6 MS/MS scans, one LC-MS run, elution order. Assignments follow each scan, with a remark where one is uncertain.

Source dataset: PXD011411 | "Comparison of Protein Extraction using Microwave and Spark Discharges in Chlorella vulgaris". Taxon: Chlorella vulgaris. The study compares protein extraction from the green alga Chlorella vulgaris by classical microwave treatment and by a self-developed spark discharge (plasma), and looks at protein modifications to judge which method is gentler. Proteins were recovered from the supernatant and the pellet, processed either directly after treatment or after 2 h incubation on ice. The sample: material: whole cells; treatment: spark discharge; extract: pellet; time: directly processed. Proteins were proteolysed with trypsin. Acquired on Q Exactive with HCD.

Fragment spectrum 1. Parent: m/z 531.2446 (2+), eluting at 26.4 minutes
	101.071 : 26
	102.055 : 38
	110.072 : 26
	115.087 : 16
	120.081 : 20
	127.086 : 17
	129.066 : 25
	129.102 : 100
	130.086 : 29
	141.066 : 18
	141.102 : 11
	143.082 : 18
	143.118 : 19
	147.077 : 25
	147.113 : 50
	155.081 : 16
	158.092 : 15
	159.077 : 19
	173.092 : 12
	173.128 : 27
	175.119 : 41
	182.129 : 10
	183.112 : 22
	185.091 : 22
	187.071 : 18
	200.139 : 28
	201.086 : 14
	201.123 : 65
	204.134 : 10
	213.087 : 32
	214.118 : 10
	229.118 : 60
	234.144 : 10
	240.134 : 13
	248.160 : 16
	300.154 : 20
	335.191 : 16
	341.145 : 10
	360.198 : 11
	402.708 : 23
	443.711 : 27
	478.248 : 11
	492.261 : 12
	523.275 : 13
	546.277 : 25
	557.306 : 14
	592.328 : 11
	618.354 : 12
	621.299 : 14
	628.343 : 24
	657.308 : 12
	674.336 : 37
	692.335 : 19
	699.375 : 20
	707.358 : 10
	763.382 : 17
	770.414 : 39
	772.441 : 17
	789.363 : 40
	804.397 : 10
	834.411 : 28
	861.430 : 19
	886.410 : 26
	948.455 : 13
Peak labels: 175.119 -> y1, 789.363 -> y6, 674.336 -> y5, 443.711 -> y7^2, 886.410 -> y7, 101.071 -> imm Q, 546.277 -> y4, 147.077 -> a2, 158.092 -> y1-NH3, 657.308 -> y5-NH3, 360.198 -> y3
Peptide call: SSPDQWNAR selected as M+1, probability 0.99
Calculated mass: 1059.4734 Da | Species: Chlorella vulgaris

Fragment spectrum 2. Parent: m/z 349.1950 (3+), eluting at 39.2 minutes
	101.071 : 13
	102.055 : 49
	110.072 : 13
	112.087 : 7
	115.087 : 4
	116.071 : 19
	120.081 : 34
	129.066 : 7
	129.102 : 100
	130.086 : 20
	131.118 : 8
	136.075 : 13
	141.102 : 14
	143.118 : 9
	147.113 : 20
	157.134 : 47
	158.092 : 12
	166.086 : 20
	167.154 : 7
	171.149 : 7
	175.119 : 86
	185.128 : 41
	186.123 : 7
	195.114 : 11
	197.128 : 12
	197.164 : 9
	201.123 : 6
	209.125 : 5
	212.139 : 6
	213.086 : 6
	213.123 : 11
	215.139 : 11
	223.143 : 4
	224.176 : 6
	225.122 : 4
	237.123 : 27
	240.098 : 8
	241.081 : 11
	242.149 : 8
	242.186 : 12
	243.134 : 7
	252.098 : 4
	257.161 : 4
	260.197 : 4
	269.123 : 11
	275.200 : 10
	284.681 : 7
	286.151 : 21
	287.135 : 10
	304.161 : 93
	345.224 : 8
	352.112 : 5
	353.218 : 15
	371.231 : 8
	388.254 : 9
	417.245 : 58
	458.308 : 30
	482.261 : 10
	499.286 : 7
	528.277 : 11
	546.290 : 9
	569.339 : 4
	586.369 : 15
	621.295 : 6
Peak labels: 304.161 -> y2, 175.119 -> y1, 417.245 -> y3, 102.055 -> imm E, 286.151 -> y2-H2O, 353.218 -> b3-H2O, 101.071 -> imm Q, 242.186 -> b2, 158.092 -> y1-NH3, 528.277 -> y4-H2O, 482.261 -> b4-NH3, 287.135 -> y2-NH3, 546.290 -> y4, 371.231 -> b3, 499.286 -> b4, 112.087 -> imm R-NH3, 224.176 -> b2-H2O, 209.125 -> y3^2
Peptide call: KIEQELER selected as M+1, probability 0.99
Calculated mass: 1043.5611 Da | Species: Chlorella vulgaris

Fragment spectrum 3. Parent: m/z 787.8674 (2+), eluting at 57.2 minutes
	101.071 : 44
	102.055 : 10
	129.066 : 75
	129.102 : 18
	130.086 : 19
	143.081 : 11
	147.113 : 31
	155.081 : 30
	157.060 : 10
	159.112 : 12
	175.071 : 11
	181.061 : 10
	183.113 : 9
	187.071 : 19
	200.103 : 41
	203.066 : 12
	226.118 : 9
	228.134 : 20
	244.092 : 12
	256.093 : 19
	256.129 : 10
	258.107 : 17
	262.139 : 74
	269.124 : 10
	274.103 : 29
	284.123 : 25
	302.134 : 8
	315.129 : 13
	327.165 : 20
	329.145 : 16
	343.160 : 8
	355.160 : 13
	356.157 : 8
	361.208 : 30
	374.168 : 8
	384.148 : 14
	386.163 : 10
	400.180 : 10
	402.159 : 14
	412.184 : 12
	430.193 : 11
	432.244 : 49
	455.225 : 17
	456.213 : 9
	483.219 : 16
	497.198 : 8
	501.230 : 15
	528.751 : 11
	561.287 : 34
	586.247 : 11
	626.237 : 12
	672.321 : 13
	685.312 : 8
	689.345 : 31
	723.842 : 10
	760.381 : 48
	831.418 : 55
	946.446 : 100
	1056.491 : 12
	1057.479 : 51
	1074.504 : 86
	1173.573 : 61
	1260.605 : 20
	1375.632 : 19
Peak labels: 946.446 -> y9, 1074.504 -> y10, 129.066 -> b2, 262.139 -> y2, 1173.573 -> y11, 831.418 -> y8, 1057.479 -> y10-NH3, 432.244 -> y4, 760.381 -> y7, 101.071 -> a2, 200.103 -> b3, 561.287 -> y5, 147.113 -> y1, 689.345 -> y6, 361.208 -> y3, 274.103 -> internal AN[+0.9840]S, 284.123 -> internal N[+0.9840]SV-H2O, 1260.605 -> y12, 228.134 -> internal VQ, 130.086 -> y1-NH3, 256.093 -> internal AN[+0.9840]S-H2O, 1375.632 -> y13, 187.071 -> internal AN[+0.9840], 129.102 -> y1-H2O, 258.107 -> internal QE, 483.219 -> b6-H2O, 329.145 -> internal AQE, 501.230 -> b6, 384.148 -> b5-H2O, 402.159 -> b5, 672.321 -> y6-NH3, 315.129 -> b4, 244.092 -> internal QD, 1056.491 -> y10-H2O, 203.066 -> internal N[+0.9840]S, 175.071 -> internal N[+0.9840]S-CO, 430.193 -> internal N[+0.9840]SVQ, 143.081 -> internal AA, 528.751 -> y10-H2O^2, 102.055 -> imm E, 723.842 -> y14^2, 400.180 -> internal AAQE, 343.160 -> internal VQD, 302.134 -> internal N[+0.9840]SV, 374.168 -> a5
Peptide call: GAAN[+0.9840]SVQDAAQEAVDK, probability 0.99
Calculated mass: 1573.7220 Da | Precursor mass error: -1.1 ppm | Species: Chlorella vulgaris

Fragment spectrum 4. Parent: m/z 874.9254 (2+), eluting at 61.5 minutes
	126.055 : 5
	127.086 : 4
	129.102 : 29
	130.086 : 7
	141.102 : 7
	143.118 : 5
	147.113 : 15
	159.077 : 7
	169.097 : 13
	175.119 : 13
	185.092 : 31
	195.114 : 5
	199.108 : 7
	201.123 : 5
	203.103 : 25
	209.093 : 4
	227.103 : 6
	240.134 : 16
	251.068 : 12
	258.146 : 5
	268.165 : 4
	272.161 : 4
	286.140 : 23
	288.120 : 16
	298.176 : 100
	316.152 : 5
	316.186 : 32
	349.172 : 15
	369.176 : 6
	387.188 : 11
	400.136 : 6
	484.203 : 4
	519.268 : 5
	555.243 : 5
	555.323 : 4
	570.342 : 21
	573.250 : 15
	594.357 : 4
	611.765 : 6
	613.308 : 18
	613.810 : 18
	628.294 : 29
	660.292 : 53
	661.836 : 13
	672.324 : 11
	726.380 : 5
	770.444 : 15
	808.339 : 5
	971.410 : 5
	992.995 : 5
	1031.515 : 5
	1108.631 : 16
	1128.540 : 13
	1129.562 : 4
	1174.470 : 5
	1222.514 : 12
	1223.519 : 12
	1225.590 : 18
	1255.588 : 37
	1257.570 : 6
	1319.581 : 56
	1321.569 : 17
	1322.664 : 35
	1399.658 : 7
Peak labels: 298.176 -> b3-H2O, 1319.581 -> y12, 660.292 -> y12^2, 316.186 -> b3, 185.092 -> b2-H2O, 628.294 -> y12-CH4SO^2, 129.102 -> y1-H2O, 203.103 -> b2, 240.134 -> internal AVS-H2O, 349.172 -> y3, 147.113 -> y1, 1223.519 -> y11 isotope, 1222.514 -> y11, 1399.658 -> b13, 130.086 -> y1-NH3, 611.765 -> y11^2, 258.146 -> internal AVS, 519.268 -> y5
Peptide call: TTILPPESDM[+15.9949]QAVSDK selected as M+1, probability 0.90
Calculated mass: 1746.8346 Da | Species: Chlorella vulgaris

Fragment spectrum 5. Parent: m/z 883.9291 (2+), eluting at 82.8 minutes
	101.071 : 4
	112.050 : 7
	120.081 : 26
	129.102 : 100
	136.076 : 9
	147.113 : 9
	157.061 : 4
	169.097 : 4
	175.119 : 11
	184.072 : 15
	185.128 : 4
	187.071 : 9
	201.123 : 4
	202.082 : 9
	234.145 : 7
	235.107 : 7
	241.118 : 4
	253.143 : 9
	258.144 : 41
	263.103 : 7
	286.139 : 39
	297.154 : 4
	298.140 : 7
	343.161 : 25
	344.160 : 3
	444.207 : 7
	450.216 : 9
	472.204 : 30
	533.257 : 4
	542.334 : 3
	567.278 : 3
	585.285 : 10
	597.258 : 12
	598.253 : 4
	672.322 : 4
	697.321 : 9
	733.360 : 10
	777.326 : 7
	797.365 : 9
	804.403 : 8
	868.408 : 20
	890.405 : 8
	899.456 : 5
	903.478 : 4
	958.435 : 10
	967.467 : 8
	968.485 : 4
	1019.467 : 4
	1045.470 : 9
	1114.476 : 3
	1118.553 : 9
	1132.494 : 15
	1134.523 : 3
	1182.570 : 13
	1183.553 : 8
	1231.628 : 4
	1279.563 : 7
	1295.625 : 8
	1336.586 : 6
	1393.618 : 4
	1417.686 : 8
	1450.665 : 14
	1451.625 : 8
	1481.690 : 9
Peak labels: 129.102 -> a1, 258.144 -> a2, 286.139 -> b2, 472.204 -> b4, 343.161 -> b3, 868.408 -> y8, 1182.570 -> y11, 597.258 -> y5, 585.285 -> b5, 1481.690 -> y14, 797.365 -> y7, 187.071 -> internal EG, 147.113 -> y1, 450.216 -> y4, 967.467 -> y9, 444.207 -> a4, 234.145 -> y2, 899.456 -> b8, 672.322 -> b6, 101.071 -> imm Q, 903.478 -> y9-CH4SO, 201.123 -> internal LS, 533.257 -> y5-CH4SO, 567.278 -> b5-H2O
Peptide call: [+57.0215]-VEGELSQVASLM[+15.9949]SESK, probability 0.70; VE[+57.0215]GELSQVASLM[+15.9949]SESK, probability 0.05

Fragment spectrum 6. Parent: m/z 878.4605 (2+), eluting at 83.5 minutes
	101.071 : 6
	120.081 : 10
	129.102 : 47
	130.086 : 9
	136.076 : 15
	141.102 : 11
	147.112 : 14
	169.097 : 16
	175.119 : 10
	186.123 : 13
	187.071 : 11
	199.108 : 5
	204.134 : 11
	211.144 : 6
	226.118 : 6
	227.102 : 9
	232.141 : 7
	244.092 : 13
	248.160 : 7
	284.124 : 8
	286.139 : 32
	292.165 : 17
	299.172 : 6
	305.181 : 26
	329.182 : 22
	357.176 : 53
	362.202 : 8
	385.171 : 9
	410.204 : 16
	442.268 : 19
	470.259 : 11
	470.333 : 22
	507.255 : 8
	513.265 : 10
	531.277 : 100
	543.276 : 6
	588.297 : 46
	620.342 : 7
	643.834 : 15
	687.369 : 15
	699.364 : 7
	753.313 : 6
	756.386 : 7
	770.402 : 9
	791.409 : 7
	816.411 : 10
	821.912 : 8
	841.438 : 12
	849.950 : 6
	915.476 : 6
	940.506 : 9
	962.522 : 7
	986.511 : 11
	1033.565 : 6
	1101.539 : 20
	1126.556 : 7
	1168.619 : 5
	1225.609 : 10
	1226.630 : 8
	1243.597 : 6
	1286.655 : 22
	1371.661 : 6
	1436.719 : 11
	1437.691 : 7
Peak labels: 531.277 -> y5, 357.176 -> b4, 129.102 -> y1-H2O, 286.139 -> b3, 305.181 -> y3, 329.182 -> a4, 1286.655 -> y12, 1101.539 -> y11, 442.268 -> a5, 687.369 -> y7, 643.834 -> y12^2, 147.112 -> y1, 244.092 -> internal GDA, 841.438 -> b8, 187.071 -> internal DA, 986.511 -> y10, 470.259 -> b5, 816.411 -> y8, 513.265 -> y5-H2O, 770.402 -> b7, 130.086 -> y1-NH3, 227.102 -> internal PE, 385.171 -> internal PEGT, 940.506 -> b9, 284.124 -> internal PEG, 821.912 -> y16^2, 248.160 -> y2, 915.476 -> y9, 199.108 -> internal PE-CO
Peptide call: IGDAIK[+57.0215]DAVEGVPEGTK, probability 0.70